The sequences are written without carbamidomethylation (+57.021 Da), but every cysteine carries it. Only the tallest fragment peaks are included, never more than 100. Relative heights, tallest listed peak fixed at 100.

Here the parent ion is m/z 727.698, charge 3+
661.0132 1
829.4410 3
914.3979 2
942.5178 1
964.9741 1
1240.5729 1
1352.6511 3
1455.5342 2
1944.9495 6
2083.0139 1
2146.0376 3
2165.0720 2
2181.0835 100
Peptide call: VHCEELEK(+86.04)QLIEFQHR (0.35); else something unlisted (0.65)
Observed mass: 2180.072 Da
Peak assignments: 829.4410 (y6); 942.5178 (y7); 1944.9495 (y14); 1352.6511 (b10); 2181.0835 (precursor)

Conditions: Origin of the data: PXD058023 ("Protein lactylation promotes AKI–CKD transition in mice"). The origin of the sample is Mus musculus. The enzyme used for digestion was trypsin. Measurements were performed with timsTOF Pro as the instrument. Note that fragments of known charge are reported as if singly charged.